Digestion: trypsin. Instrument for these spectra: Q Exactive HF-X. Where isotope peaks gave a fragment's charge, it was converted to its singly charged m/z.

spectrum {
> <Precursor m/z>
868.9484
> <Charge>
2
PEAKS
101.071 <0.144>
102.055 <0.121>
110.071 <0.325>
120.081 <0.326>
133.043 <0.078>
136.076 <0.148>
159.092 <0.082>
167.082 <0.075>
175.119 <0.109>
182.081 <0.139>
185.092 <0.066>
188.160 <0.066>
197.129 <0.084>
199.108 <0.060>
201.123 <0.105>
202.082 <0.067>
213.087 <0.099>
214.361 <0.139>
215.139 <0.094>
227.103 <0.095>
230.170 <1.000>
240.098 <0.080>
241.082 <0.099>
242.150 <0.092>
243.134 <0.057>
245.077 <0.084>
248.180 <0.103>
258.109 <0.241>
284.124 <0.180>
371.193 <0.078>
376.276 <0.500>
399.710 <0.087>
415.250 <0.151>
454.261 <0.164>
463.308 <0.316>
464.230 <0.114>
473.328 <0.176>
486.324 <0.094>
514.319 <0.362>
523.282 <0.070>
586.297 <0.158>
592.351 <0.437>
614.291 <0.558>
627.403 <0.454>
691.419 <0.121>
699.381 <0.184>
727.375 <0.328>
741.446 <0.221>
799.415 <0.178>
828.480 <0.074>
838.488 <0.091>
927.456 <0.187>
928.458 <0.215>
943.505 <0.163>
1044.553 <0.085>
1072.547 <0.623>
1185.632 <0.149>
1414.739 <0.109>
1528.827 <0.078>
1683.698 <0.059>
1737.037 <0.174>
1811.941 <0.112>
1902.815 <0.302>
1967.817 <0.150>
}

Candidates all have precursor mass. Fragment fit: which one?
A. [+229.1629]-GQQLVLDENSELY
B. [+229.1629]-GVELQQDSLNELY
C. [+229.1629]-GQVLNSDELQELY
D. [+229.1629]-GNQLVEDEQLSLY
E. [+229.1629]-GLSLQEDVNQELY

Candidate C. b and y ions matched to peaks: 2 for A, 1 for B, 9 for C, 2 for D and 2 for E.

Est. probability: 0.99
Fragment annotation:
mz,ion
101.071,Imm-Q
102.055,Imm-E
136.076,Imm-Y
182.081,y1
230.170,whole tag
371.193,int ELQ
415.250,b2
486.324,a3
514.319,b3
627.403,b4
741.446,b5
828.480,b6
943.505,b7
1044.553,a8
1072.547,b8
1185.632,b9